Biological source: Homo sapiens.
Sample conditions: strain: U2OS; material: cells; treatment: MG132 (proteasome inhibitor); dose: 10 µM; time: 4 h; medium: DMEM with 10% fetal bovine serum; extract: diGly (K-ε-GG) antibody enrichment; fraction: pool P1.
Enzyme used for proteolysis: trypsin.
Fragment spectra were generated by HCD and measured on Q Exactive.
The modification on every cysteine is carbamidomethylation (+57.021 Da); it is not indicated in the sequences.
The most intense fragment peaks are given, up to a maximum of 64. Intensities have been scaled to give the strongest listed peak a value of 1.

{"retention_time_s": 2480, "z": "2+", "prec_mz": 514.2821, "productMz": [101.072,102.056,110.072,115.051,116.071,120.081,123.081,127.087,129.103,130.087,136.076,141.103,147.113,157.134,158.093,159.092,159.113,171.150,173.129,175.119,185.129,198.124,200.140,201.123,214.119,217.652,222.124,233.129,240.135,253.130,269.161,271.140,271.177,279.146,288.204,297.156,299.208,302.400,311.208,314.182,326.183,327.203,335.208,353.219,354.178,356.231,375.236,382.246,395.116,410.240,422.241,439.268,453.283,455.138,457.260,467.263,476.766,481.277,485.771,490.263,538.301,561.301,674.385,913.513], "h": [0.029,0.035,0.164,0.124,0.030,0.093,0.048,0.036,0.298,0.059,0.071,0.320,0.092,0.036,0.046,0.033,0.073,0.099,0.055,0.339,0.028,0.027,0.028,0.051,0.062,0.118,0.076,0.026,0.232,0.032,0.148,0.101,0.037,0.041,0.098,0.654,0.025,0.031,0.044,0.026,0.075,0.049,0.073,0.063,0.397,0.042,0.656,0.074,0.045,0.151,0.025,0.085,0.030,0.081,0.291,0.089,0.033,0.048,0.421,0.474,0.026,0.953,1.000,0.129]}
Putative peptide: (-17.03)-QK(+114.04)LADSLR [firm, 99%]
Mods: cyclisation to pyroglutamate on the N-terminus and a diglycine remnant of ubiquitin on K2 | Backbone bonds with an ion: 6 of 7 | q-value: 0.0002 | Protein match: Spectrin alpha chain, non-erythrocytic 1 (SPTAN1, Q13813) | Location: 778-785 | Organism: Homo sapiens
Peak assignments: immonium Q at 101.072 | int(LA-CO) at 157.134 | y1-NH3 at 158.093 | int(SL-CO) at 173.129 | y1 at 175.119 | int(LA) at 185.129 | int(SL) at 201.123 | y2-NH3 at 271.177 | y2 at 288.204 | a2 at 326.183 | b2 at 354.178 | int(K(+114.04)L) at 356.231 | y3 at 375.236 | a3 at 439.268 | b3 at 467.263 | y4 at 490.263 | b4 at 538.301 | y5 at 561.301 | y6 at 674.385